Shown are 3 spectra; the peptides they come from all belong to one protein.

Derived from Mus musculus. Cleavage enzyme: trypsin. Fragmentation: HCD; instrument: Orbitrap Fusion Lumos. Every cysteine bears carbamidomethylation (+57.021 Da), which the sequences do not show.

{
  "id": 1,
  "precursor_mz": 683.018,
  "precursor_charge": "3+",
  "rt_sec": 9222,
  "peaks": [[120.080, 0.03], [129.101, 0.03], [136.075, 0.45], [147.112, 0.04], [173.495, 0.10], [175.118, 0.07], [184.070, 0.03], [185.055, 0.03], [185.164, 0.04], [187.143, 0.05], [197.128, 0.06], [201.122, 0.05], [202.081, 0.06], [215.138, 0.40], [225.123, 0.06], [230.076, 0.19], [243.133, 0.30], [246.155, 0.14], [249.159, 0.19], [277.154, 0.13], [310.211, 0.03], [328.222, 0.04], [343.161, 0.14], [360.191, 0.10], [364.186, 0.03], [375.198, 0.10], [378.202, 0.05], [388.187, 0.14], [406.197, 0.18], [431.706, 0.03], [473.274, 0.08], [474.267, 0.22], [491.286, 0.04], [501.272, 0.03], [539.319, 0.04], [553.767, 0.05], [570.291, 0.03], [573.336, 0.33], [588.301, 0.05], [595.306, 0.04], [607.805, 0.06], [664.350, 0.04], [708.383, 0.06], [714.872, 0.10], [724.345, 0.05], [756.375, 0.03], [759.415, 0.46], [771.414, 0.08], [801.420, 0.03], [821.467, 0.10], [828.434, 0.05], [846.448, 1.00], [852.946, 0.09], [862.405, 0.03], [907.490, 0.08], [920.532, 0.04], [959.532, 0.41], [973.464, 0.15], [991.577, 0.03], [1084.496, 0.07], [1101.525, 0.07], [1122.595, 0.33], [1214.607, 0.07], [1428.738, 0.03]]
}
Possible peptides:
  NDIYITLLQGDFDKYTK (prob. 0.99)
Peaks accounted for: 147.112 = y1 +K | 539.319 = y4 +KYT | 801.420 = y6 +FD | 973.464 = y8 +GD | 1101.525 = y9 +Q | 1214.607 = y10 +L | 607.805 = y10++ | 664.350 = y11++ +L | 1428.738 = y12 +T | 714.872 = y12++ | 771.414 = y13++ +I | 852.946 = y14++ +Y | 230.076 = b2 +ND | 343.161 = b3 +I | 129.101 = y1-H2O | 1084.496 = y9-NH3 | 202.081 = a2 | 310.211 = int ITL-H2O | 328.222 = int ITL | 360.191 = int YIT-H2O | 378.202 = int YIT | 491.286 = int IYIT | 120.080 = Imm-F | 136.075 = Imm-Y
Probably mixed in: ELYLSWVVEAR (2+), giving 175.118 = y1 | 243.133 = b2 | 246.155 = y2 | 375.198 = y3 | 406.197 = b3 | 474.267 = y4 | 573.336 = y5 | 759.415 = y6 | 846.448 = y7 | 959.532 = y8 | 1122.595 = y9

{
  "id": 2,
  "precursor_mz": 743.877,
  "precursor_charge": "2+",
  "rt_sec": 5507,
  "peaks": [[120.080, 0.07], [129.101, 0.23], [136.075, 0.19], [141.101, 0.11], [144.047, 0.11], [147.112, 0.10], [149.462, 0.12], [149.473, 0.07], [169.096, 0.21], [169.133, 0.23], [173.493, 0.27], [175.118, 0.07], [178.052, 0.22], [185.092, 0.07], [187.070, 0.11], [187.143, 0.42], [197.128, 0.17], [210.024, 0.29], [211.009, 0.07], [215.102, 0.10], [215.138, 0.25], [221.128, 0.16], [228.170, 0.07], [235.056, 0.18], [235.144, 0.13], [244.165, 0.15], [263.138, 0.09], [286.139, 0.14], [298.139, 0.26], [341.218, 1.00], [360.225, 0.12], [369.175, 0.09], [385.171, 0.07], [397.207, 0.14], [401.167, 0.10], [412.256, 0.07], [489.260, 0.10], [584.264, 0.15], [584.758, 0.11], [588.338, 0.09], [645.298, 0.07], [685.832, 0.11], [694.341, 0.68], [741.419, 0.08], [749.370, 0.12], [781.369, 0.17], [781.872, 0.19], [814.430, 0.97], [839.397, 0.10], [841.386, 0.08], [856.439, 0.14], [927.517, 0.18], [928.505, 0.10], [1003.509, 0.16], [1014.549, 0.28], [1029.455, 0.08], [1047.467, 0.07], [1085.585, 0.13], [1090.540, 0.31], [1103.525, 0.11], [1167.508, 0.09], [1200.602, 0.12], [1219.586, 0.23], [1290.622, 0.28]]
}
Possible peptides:
  VPAESFDLESAPPK (prob. 0.99)
Peaks accounted for: 147.112 = y1 +K | 244.165 = y2 +P | 341.218 = y3 +P | 412.256 = y4 +A | 741.419 = y7 +LES | 856.439 = y8 +D | 1003.509 = y9 +F | 1090.540 = y10 +S | 1219.586 = y11 +E | 1290.622 = y12 +A | 694.341 = y13++ +P | 197.128 = b2 +VP | 397.207 = b4 +AE | 129.101 = y1-H2O | 685.832 = y13-NH3++ | 169.133 = a2 | 298.139 = int PAE | 385.171 = int PAES | 120.080 = Imm-F
Probably mixed in: ADVDASLPEVEGGVK (2+), giving 187.070 = b2 | 286.139 = b3 | 360.225 = y4 | 401.167 = b4 | 588.338 = y6 | 814.430 = y8 | 927.517 = y9 | 1014.549 = y10 | 1085.585 = y11 | 1200.602 = y12

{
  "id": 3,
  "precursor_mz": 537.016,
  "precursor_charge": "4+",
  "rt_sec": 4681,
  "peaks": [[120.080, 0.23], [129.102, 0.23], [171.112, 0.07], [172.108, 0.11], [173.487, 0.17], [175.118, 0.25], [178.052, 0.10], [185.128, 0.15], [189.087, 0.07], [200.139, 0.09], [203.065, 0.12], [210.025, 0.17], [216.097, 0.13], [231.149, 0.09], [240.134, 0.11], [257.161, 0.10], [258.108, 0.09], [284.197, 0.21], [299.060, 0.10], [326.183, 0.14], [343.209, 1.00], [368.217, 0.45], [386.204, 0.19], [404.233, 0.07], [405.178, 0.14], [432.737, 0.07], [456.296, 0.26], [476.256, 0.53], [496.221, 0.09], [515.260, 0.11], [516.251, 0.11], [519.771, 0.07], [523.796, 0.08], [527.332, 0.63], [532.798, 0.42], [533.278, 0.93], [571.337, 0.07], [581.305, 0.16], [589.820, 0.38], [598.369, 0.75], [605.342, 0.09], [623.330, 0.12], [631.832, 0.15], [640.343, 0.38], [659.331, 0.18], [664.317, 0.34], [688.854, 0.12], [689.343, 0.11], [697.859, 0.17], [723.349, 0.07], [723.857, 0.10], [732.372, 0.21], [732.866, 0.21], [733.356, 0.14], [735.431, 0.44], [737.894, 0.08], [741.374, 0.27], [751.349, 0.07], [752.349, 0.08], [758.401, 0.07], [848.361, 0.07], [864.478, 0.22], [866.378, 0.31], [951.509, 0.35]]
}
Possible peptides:
  KQEFMSDTNLSEHAAIPAR (prob. 0.99)
Peaks accounted for: 175.118 = y1 +R | 343.209 = y3 +PA | 172.108 = y3++ | 456.296 = y4 +I | 527.332 = y5 +A | 598.369 = y6 +A | 735.431 = y7 +H | 368.217 = y7++ | 864.478 = y8 +E | 432.737 = y8++ | 951.509 = y9 +S | 476.256 = y9++ | 532.798 = y10++ +L | 589.820 = y11++ +N | 640.343 = y12++ +T | 697.859 = y13++ +D | 741.374 = y14++ +S | 257.161 = b2 +KQ | 386.204 = b3 +E | 533.278 = b4 +F | 664.317 = b5 +M | 751.349 = b6 +S | 866.378 = b7 +D | 326.183 = y3-NH3 | 523.796 = y10-H2O++ | 581.305 = y11-NH3++ | 631.832 = y12-NH3++ | 688.854 = y13-H2O++ | 689.343 = y13-NH3++ | 732.372 = y14-H2O++ | 732.866 = y14-NH3++ | 240.134 = b2-NH3 | 120.080 = b2-H2O++ | 515.260 = b4-H2O | 516.251 = b4-NH3 | 848.361 = b7-H2O | 723.349 = a6 | 185.128 = int AI | 203.065 = int SD | 216.097 = int TN | 258.108 = int QE | 405.178 = int QEF

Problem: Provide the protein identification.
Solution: Dedicator of cytokinesis protein 2 (Dock2, Q8C3J5).